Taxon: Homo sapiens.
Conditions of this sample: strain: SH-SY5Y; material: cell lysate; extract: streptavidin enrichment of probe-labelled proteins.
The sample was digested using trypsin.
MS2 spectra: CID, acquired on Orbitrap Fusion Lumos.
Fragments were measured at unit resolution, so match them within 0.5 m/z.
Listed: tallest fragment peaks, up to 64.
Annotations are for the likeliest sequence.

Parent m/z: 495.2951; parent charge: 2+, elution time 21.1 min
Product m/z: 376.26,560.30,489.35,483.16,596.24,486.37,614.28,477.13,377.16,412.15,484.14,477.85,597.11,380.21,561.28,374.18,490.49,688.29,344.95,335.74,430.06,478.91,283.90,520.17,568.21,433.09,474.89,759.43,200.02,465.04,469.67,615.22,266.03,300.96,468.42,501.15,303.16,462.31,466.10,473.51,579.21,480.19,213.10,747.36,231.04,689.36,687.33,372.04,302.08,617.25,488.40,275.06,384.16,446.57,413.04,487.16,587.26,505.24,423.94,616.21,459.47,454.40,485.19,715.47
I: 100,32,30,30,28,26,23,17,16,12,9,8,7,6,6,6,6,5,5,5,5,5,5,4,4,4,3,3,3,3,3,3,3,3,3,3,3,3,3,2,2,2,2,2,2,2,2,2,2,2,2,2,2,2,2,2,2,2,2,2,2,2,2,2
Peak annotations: 376.26 y1; 560.30 y3; 489.35 y2; 483.16 b5-H2O; 596.24 b6-H2O; 486.37 parent-H2O(2+); 614.28 b6; 377.16 y1 iso1; 412.15 b4-H2O; 597.11 b6-H2O iso1; 561.28 y3 iso1; 490.49 y2 iso1; 430.06 b4; 759.43 y5; 615.22 b6 iso1; 501.15 b5; 213.10 b2-H2O; 231.04 b2; 302.08 b3
Proposed peptide: ETAQAIK[TMT6plex]
Est. probability: 50%
Other candidates: ETAQALK[TMT6plex] (50%)
I/L variants: identical fragment masses.